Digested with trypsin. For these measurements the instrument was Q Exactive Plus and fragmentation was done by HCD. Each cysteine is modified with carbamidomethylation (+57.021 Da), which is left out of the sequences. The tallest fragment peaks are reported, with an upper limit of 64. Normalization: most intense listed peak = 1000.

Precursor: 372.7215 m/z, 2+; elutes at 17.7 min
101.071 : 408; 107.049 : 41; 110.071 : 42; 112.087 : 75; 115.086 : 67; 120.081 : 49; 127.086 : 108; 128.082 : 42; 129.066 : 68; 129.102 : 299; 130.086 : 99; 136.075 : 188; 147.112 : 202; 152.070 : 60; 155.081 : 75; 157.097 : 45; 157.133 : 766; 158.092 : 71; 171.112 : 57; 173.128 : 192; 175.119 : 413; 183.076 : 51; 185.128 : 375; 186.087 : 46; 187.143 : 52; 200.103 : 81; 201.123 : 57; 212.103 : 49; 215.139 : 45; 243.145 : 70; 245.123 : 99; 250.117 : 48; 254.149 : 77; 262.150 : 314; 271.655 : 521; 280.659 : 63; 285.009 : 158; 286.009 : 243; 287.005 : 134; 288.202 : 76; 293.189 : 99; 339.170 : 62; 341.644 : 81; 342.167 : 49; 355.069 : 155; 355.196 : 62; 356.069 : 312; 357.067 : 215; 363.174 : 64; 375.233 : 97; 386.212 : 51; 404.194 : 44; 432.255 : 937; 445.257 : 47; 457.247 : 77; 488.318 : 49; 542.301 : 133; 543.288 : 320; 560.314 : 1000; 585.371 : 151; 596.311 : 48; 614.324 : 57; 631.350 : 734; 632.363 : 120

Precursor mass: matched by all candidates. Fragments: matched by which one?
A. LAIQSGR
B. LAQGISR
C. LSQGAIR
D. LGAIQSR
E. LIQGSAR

The answer is LAQGISR, option B.

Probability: 99%
Peak identities: immonium Q = 101.071; immonium R-NH3 = 112.087; a2 = 157.133; y1-NH3 = 158.092; internal-GI = 171.112; internal-IS-CO = 173.128; y1 = 175.119; b2 = 185.128; internal-QG = 186.087; internal-AQ = 200.103; internal-IS = 201.123; y2-NH3 = 245.123; y2 = 262.150; y5-H2O 2+ = 271.655; y5 2+ = 280.659; y3 = 375.233; y4 = 432.255; y5-H2O = 542.301; y5-NH3 = 543.288; y5 = 560.314; y6-NH3 = 614.324; y6 = 631.350